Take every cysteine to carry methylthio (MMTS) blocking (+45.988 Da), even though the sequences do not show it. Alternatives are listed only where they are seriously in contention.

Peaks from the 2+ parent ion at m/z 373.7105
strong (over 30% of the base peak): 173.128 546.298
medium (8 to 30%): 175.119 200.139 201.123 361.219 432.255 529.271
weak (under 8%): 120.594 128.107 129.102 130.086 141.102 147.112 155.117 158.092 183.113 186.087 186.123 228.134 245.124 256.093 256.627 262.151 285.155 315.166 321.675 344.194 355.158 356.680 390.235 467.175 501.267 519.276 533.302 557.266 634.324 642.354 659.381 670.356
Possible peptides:
* SLNAVSR - near certain, 99%
Modified residues: none
Molecular formula: C30H55N11O11
Calculated monoisotopic mass: 745.4083 Da
Explained intensity: 82%
Backbone bonds with an ion: 6 of 6
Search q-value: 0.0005
From protein: DNA topoisomerase I (AXG93_1247s1150, A0A176WPS1)
Location: 275-281
Taxon: Marchantia polymorpha
Neutral mass: 745.406 Da
Assignments: 175.119 -> y1 | 262.151 -> y2 | 361.219 -> y3 | 432.255 -> y4 | 546.298 -> y5 | 659.381 -> y6 | 201.123 -> b2 | 315.166 -> b3 | 158.092 -> y1-NH3 | 245.124 -> y2-NH3 | 344.194 -> y3-NH3 | 529.271 -> y5-NH3 | 642.354 -> y6-NH3 | 183.113 -> b2-H2O | 173.128 -> a2 | 186.087 -> internal NA | 200.139 -> internal LN-CO | 228.134 -> internal LN | 285.155 -> internal NAV

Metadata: Taxonomy: Marchantia polymorpha. Peptides were generated by digestion with trypsin. For these measurements the instrument was Orbitrap Exploris 480 and fragmentation was done by HCD.